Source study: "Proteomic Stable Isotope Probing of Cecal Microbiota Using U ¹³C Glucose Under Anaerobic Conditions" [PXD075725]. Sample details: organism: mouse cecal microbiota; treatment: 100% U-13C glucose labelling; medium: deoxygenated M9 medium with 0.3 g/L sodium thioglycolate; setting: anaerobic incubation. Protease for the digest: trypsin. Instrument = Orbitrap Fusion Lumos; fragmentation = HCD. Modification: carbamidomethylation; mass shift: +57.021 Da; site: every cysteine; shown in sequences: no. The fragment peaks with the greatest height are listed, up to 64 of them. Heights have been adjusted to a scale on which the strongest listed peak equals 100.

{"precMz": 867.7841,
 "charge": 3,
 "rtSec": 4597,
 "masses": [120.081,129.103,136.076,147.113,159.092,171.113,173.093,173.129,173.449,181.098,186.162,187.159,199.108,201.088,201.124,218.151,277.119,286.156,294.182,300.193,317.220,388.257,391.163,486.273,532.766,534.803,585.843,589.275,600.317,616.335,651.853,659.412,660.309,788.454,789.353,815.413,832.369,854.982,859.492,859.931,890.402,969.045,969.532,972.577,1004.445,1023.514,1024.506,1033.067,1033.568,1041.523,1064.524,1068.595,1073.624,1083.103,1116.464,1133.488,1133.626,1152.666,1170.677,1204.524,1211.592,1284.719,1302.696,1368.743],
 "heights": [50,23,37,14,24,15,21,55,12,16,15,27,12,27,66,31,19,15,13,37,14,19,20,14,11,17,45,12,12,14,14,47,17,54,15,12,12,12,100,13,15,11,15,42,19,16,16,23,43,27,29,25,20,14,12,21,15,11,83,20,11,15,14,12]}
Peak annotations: 120.08 (F immonium), 129.10 (y1-18), 147.11 (y1), 159.09 (W immonium), 171.11 (internal AV), 173.09 (internal AE-28), 173.13 (a2), 181.10 (internal PT-18), 199.11 (internal PT), 201.09 (internal AE), 201.12 (b2), 218.15 (y2), 277.12 (internal FE), 286.16 (internal VW), 300.19 (b3), 317.22 (y3), 388.26 (y4), 391.16 (internal FEN), 486.27 (b4), 585.84 (y12(2+)), 600.32 (b5), 659.41 (y7), 788.45 (y8), 859.49 (y9), 972.58 (y10), 1023.51 (b10-18), 1024.51 (b10-17), 1041.52 (b10), 1073.62 (y11), 1152.67 (y12-18), 1170.68 (y12), 1284.72 (y13)
Hits:
1) TVVWNGPMGVFENPTLAEGTIAVAK, probability 99%
Formula: C118H185N29O35S
Calculated monoisotopic mass: 2600.3309 Da
Precursor mass error: -0.1 ppm
Matched intensity: 64%
Neutral mass: 2600.330 Da
Order taken from the database: T1-V2, G6-V10, F11-E12, G19-I21